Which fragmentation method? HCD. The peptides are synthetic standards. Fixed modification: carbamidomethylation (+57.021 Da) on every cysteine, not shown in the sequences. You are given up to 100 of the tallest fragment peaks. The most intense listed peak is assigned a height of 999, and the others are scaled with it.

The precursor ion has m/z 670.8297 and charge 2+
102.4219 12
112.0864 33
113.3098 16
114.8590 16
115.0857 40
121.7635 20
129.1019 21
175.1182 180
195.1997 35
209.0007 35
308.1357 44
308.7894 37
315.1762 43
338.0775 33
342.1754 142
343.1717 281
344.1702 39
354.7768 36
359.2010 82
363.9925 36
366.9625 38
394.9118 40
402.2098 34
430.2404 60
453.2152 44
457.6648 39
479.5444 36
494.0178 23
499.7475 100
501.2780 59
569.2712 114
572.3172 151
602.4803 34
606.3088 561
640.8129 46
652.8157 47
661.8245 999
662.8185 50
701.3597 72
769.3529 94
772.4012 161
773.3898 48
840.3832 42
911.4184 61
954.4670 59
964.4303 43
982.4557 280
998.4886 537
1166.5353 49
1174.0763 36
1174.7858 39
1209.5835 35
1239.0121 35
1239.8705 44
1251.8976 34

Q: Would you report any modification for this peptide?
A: No.

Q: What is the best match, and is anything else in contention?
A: EGRPEAEAAAPSR [confident]

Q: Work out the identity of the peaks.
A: 175.1182 [y1], 359.2010 [y3], 430.2404 [y4], 501.2780 [y5], 572.3172 [y6], 701.3597 [y7], 772.4012 [y8], 998.4886 [y10], 499.7475 [y10(2+)], 606.3088 [y12(2+)], 343.1717 [b3], 569.2712 [b5], 769.3529 [b7], 840.3832 [b8], 911.4184 [b9], 982.4557 [b10], 1166.5353 [b12], 342.1754 [y3-NH3], 315.1762 [a3], 954.4670 [a10], 661.8245 [parent-H2O(2+)], 112.0864 [immonium R-NH3]

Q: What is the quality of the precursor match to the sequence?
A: Calculated m/z: 670.8313; error: -2.4 ppm.

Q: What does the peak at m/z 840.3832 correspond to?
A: Ion: b8. m/z: 840.3832. Corresponds to the first 8 residues (EGRPEAEA), charge 1+.

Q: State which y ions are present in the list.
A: y1, y3, y4, y5, y6, y7, y8, y10 and y12.